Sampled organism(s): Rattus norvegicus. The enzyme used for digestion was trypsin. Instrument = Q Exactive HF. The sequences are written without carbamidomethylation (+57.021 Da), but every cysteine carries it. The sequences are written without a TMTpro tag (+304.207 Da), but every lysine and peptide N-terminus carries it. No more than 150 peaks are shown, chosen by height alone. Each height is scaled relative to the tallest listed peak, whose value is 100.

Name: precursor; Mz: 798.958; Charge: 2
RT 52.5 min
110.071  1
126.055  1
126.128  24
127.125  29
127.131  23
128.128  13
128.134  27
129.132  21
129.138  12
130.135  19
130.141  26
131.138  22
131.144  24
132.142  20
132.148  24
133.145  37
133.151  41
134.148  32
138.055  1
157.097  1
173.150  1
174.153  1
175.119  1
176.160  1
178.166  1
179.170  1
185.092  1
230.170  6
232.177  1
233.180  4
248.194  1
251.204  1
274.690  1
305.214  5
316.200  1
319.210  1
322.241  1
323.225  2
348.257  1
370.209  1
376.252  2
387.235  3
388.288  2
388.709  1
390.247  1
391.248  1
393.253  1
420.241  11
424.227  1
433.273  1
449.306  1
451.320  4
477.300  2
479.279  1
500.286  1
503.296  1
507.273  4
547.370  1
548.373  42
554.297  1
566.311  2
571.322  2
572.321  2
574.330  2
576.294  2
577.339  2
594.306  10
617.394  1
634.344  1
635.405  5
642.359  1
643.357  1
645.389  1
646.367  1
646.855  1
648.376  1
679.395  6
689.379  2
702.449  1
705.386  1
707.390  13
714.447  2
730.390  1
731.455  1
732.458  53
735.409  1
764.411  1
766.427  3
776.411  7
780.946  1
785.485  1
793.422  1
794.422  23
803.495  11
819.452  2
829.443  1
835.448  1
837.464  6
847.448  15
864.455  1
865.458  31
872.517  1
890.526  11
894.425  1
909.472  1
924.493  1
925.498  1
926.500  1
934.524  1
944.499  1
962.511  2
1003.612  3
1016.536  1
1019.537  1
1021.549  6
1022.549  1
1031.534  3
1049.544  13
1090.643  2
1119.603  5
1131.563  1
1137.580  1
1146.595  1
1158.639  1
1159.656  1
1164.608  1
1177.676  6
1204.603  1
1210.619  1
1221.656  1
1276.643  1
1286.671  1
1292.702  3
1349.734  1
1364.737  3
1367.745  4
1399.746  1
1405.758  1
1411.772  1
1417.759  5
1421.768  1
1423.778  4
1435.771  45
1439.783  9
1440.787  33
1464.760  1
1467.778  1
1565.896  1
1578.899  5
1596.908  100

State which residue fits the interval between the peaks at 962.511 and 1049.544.
The separation is 87.033, consistent with serine (S) at residue mass 87.032.

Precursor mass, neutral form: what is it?
1595.901 Da; that is (m/z − 1.00728) times 2.

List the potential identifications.
DSSLSAPSPK
Conf.: near certain

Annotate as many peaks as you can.
126.128 tag reporter, 127.125 tag reporter, 127.131 tag reporter, 128.128 tag reporter, 128.134 tag reporter, 129.132 tag reporter, 129.138 tag reporter, 130.135 tag reporter, 130.141 tag reporter, 131.138 tag reporter, 131.144 tag reporter, 132.142 tag reporter, 132.148 tag reporter, 133.145 tag reporter, 133.151 tag reporter, 134.148 tag reporter, 157.097 int(PS-28), 185.092 int(PS), 305.214 intact tag, 420.241 b1, 451.320 y1, 479.279 a2, 507.273 b2, 548.373 y2, 566.311 a3, 576.294 b3-18, 594.306 b3, 617.394 y3-18, 635.405 y3, 679.395 a4, 689.379 b4-18, 707.390 b4, 714.447 y4-18, 732.458 y4, 766.427 a5, 776.411 b5-18, 785.485 y5-18, 794.422 b5, 803.495 y5, 837.464 a6, 847.448 b6-18, 865.458 b6, 872.517 y6-18, 890.526 y6, 944.499 b7-18, 962.511 b7, 1003.612 y7, 1021.549 a8, 1022.549 a8 M+1, 1031.534 b8-18, 1049.544 b8, 1090.643 y8, 1146.595 b9, 1159.656 y9-18, 1177.676 y9, 1596.908 parent

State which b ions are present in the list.
b1, b2, b3, b4, b5, b6, b7, b8 and b9.